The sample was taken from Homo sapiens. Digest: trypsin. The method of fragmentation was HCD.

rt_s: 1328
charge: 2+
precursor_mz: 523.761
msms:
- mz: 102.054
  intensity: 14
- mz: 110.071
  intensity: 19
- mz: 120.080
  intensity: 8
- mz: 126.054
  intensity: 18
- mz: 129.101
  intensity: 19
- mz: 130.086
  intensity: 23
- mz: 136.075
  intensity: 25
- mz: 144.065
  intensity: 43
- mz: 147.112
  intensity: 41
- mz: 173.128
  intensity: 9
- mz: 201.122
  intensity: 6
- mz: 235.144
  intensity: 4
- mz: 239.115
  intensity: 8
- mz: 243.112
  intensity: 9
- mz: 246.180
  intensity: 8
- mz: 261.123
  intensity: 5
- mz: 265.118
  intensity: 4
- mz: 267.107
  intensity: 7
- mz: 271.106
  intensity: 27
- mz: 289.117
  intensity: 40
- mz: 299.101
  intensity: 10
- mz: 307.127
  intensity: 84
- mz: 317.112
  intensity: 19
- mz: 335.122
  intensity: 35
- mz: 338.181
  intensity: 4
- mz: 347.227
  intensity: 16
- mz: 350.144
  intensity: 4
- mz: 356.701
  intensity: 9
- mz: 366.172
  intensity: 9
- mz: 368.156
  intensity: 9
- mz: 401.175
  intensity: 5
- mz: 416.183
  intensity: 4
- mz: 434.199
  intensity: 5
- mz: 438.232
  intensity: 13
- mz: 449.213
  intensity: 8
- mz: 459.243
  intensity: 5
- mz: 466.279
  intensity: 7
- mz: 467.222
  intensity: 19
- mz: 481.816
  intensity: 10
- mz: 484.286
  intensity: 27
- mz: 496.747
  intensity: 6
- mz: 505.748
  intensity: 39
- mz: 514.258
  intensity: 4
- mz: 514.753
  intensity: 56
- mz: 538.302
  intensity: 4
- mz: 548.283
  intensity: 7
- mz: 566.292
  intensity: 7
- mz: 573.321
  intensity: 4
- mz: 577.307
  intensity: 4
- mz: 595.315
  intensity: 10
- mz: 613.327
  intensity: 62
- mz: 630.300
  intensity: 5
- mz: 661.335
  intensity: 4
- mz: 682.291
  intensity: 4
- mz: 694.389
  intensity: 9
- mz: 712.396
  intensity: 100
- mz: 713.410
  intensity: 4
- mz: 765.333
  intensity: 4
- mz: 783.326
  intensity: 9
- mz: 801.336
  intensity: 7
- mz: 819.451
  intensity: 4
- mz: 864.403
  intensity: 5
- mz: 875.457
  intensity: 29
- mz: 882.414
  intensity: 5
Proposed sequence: (+42.01)-EYVEHTVK (0.99)
Matched intensity: 74%
Interpreted peaks:
Imm-E	102.054
Imm-H	110.071
y1-H2O	129.101
y1-NH3	130.086
Imm-Y	136.075
a1	144.065
y1	147.112
int. TV-CO	173.128
int. TV	201.122
int. HT	239.115
y2	246.180
int. EH	267.107
a2	307.127
b2-H2O	317.112
b2	335.122
int. HTV	338.181
y3	347.227
int. EHT-H2O	350.144
y6++	356.701
int. VEH	366.172
int. EHT	368.156
b6++	401.175
b3-H2O	416.183
y7++	438.232
y4-H2O	466.279
int. VEHT	467.222
y4	484.286
p-H2O++	514.753
y5-H2O	595.315
y5	613.327
y6-H2O	694.389
y6	712.396
b6-H2O	783.326
b6	801.336
y7	875.457